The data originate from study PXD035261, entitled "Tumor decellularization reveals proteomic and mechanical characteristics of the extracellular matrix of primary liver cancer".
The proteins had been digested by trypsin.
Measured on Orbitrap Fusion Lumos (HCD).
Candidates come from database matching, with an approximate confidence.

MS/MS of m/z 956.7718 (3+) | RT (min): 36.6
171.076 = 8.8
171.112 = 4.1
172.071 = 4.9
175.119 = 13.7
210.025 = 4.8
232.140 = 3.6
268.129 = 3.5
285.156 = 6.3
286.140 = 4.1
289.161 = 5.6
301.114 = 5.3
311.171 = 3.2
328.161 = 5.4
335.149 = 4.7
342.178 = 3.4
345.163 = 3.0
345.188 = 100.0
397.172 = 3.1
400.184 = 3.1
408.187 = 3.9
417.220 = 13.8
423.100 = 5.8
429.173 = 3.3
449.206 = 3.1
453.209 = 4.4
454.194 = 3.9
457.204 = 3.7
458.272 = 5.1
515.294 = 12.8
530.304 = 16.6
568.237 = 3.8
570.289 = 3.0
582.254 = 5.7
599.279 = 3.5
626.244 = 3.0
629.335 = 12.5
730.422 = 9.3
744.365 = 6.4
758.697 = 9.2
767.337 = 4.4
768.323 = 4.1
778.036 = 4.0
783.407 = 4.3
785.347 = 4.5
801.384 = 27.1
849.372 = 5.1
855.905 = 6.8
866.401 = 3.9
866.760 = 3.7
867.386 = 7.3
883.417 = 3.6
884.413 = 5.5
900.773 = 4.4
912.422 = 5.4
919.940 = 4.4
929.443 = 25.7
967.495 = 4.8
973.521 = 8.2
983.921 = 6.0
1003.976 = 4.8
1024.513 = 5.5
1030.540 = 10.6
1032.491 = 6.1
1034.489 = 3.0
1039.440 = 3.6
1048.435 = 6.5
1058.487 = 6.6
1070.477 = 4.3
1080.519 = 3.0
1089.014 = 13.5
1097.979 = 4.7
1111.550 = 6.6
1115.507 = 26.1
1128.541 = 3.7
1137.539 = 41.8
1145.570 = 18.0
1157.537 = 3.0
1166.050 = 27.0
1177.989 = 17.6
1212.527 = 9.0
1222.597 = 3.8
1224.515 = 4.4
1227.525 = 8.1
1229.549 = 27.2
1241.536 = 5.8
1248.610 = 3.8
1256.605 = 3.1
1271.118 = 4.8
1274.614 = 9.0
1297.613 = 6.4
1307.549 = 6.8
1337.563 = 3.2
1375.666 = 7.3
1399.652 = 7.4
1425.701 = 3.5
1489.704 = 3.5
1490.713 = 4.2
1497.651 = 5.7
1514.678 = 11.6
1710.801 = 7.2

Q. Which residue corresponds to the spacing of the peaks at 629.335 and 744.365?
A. A difference of 115.030 is observed; it matches aspartate (D), residue mass 115.027.

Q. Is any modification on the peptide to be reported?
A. Yes, specifically oxidation on P27.

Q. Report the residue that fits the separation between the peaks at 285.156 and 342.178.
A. With a residue mass of 57.021, glycine (G) matches the gap of 57.022.

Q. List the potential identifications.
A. GLNGQEGEVGENGIDGLNGEQGDNGLP[Oxidation]GR
Est. probability: 90%
Not ruled out: none

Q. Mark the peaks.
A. 345.188 y3, 1229.549 y12, 801.384 y8, 1115.507 y11, 929.443 y9, 175.119 y1, 515.294 y5, 629.335 y6, 1514.678 y15, 1212.527 y12-NH3, 171.076 int. P[Oxidation]G, 1399.652 y14, 867.386 b9-NH3, 1058.487 y10, 744.365 y7, 285.156 b3, 1241.536 b13, 1497.651 y15-NH3, 582.254 b6-NH3, 884.413 b9, 328.161 y3-NH3, 912.422 y9-NH3, 301.114 int. GEN, 458.272 y4, 172.071 int. NG, 785.347 b8, 453.209 b5-NH3, 767.337 b8-H2O, 1224.515 b13-NH3, 1070.477 b11, 171.112 b2, 768.323 b8-NH3, 286.140 int. GEV, 866.401 b9-H2O, 232.140 y2, 599.279 b6, 268.129 b3-NH3, 342.178 b4, 429.173 int. NGQE, 400.184 int. VGEN

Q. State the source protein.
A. Collagen alpha-6(VI) chain (COL6A6, A6NMZ7), residues 1452 to 1480.

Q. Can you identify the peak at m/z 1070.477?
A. Peak m/z 1070.477 -> b11: the first 11 residues (GLNGQEGEVGE), charge 1+.

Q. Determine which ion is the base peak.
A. The ion observed at m/z 345.188 is y3. It represents the last 3 residues (PGR), charge 1+.

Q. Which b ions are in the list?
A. b2, b3, b4, b6, b8, b9, b11 and b13.